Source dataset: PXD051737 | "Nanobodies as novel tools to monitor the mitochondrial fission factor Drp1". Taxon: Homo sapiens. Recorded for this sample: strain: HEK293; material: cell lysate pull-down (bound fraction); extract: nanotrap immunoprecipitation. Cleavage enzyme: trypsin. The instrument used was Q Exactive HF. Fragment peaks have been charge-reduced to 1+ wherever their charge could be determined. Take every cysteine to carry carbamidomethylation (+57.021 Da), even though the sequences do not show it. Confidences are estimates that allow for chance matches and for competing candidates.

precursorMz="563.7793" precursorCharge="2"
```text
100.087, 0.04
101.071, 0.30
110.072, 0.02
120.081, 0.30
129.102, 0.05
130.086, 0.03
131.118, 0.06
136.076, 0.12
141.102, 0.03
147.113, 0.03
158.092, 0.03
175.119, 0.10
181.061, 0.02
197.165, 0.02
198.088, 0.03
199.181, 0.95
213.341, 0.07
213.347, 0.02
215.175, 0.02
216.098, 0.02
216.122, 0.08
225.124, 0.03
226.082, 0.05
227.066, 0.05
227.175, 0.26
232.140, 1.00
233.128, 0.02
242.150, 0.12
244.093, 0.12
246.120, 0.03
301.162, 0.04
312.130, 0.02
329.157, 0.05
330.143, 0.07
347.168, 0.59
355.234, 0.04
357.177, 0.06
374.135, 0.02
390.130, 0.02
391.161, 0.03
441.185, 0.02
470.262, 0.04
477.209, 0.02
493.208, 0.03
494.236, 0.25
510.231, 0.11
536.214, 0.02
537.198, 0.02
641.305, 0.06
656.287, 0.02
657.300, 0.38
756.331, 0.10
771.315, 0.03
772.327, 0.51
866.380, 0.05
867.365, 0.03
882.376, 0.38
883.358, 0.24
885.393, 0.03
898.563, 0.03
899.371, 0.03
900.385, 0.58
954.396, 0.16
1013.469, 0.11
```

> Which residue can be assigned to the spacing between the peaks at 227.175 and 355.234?
The two peaks differ by 128.059; this matches glutamine (Q), residue mass 128.059.

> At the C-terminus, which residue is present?
Arginine, i.e. R.

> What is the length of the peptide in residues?
The peptide has 9 residues.

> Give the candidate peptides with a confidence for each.
LLQDYFN(+0.98)GR
Estimated probability: 95%

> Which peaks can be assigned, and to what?
immonium Q 101.07, immonium F 120.08, immonium Y 136.08, y1-NH3 158.09, y1 175.12, a2 199.18, QD-CO internal 216.10, b2 227.18, y2 232.14, LQ internal 242.15, QD internal 244.09, y5^2+ 329.16, y3-NH3 330.14, y3 347.17, b3 355.23, LQD internal 357.18, b4 470.26, y4-NH3 477.21, y4 494.24, y5 657.30, y6 772.33, y7-H2O 882.38, y7-NH3 883.36, y7 900.39, y8 1013.47

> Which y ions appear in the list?
y1, y2, y3, y4, y5, y6, y7 and y8.